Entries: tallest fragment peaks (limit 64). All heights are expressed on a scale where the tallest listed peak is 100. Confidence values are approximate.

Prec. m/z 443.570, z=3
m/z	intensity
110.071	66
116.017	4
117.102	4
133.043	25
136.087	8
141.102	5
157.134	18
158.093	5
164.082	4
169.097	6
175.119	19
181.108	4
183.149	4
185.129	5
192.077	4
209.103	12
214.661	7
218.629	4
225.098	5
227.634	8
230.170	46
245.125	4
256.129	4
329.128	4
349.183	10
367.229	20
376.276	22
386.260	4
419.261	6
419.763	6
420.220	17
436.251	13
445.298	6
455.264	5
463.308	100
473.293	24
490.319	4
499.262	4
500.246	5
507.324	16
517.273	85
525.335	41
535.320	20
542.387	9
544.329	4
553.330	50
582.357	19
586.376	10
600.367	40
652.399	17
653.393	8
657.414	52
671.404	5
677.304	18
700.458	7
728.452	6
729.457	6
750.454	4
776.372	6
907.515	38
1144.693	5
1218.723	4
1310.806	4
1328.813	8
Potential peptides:
- (tmt)-HSVVC(cam)PASSR	0.99
Mods: a TMT 6/10/11-plex tag on the N-terminus and carbamidomethylation on C5 | Elemental formula: C52[13C]4H94N17[15N]O17S | Theoretical neutral mass: 1327.6870 Da | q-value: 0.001 | Protein: Lymphocyte antigen 6D (LY6D, Q14210) | Protein positions: 34-43 | Order not fixed by the main ion series: none
Marked peaks: imm(H) (110.07), imm(C(cam)) (133.04), int(PA-CO) (141.10), y1-NH3 (158.09), int(PA) (169.10), y1 (175.12), b2-H2O^2 (218.63), b2^2 (227.63), whole tag (230.17), y2-NH3 (245.13), int(PAS) (256.13), int(C(cam)PA) (329.13), y3 (349.18), b1 (367.23), y4 (420.22), b2-H2O (436.25), y5-H2O (499.26), y5-NH3 (500.25), y5 (517.27), a3 (525.34), b3-H2O (535.32), b3 (553.33), b4 (652.40), y6 (677.30), y7 (776.37)

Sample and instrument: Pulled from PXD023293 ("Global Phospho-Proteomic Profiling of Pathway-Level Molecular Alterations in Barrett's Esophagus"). The sample is from Homo sapiens. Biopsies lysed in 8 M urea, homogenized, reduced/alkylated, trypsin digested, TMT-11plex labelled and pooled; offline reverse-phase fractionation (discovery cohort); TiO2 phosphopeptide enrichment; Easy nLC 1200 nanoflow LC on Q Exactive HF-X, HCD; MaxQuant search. The sample: material: esophageal biopsy; multiplexed: Barrett's esophagus, paired adjacent normal and non-Barrett's control biopsies. The digestion used trypsin. The spectra were recorded on Q Exactive HF-X. Charge deconvolution was applied to those fragments whose charge was readable.